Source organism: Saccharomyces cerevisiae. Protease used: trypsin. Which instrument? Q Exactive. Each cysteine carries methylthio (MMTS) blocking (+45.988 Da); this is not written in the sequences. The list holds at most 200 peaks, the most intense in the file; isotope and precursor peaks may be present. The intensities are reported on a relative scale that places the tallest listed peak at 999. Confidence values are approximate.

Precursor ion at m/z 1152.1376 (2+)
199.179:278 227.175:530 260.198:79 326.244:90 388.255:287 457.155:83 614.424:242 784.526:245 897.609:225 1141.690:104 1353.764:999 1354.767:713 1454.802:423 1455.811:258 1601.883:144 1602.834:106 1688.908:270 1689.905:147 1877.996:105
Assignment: IIVTSTSFTPDEDIGILLGALK (0.99)
PTMs: none; Chemical formula: C105H175N23O34; Monoisotopic mass: 2302.2672 Da; Explained intensity: 96%; Bond coverage: 12 of 21; Source protein: Chitobiosyldiphosphodolichol beta-mannosyltransferase (ALG1, P16661); Protein positions: 267-288; Protein's organism: Saccharomyces cerevisiae; Order not fixed by the main ion series: T4-T6, P10-D11, E12-D13, G15-I16, G19-A20, L21-K22
Labelled peaks: 199.179 = a(2)+, 227.175 = b(2)+, 260.198 = y(2)+, 326.244 = b(3)+, 388.255 = y(4)+, 457.155 = int PDED, 614.424 = y(6)+, 784.526 = y(8)+, 897.609 = y(9)+, 1141.690 = y(11)+, 1353.764 = y(13)+, 1354.767 = y(13)+ iso1, 1454.802 = y(14)+, 1455.811 = y(14)+ iso1, 1601.883 = y(15)+, 1688.908 = y(16)+, 1689.905 = y(16)+ iso1